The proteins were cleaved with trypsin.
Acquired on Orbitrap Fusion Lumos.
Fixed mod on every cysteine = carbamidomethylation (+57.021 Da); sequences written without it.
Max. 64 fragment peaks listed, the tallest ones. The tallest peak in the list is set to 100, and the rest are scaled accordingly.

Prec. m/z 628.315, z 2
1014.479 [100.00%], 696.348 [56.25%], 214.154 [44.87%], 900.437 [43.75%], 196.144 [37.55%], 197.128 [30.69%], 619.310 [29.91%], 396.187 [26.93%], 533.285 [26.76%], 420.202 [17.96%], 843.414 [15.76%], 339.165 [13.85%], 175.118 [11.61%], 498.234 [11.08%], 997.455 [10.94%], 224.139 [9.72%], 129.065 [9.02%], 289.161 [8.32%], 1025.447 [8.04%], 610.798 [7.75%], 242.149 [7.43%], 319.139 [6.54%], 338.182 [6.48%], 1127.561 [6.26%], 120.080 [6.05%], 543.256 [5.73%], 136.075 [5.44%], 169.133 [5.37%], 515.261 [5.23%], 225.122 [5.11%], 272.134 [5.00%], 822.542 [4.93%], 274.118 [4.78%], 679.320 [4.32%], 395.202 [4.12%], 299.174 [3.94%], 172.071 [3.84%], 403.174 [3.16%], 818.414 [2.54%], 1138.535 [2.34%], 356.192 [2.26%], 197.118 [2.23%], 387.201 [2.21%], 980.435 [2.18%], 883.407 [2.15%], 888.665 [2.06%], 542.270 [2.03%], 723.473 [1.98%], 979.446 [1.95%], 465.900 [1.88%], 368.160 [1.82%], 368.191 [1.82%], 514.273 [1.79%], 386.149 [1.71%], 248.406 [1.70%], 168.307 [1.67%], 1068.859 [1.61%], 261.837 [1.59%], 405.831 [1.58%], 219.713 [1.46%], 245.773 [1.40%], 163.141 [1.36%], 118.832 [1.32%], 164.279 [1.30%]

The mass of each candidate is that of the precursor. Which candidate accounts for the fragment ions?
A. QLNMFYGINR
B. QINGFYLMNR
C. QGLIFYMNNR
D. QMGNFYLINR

Answer B: QINGFYLMNR. b and y ions with a match: 7 for A, 11 for B, 4 for C and 3 for D.

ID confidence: very strong, 99%
Identified fragments:
120.080: imm F
136.075: imm Y
172.071: int. NG
175.118: y1+
214.154: a2+
224.139: b2-H2O+
225.122: b2-NH3+
242.149: b2+
272.134: y2-NH3+
289.161: y2+
319.139: int. NGF
338.182: b3-H2O+
339.165: b3-NH3+
356.192: b3+
368.160: int. GFY
395.202: b4-H2O+
396.187: b4-NH3+
403.174: y3-NH3+
420.202: y3+
533.285: y4+
542.270: b5-H2O+
543.256: b5-NH3+
619.310: prec-H2O++
679.320: y5-NH3+
696.348: y5+
818.414: b7-H2O+
843.414: y6+
883.407: y7-NH3+
900.437: y7+
997.455: y8-NH3+
1014.479: y8+
1127.561: y9+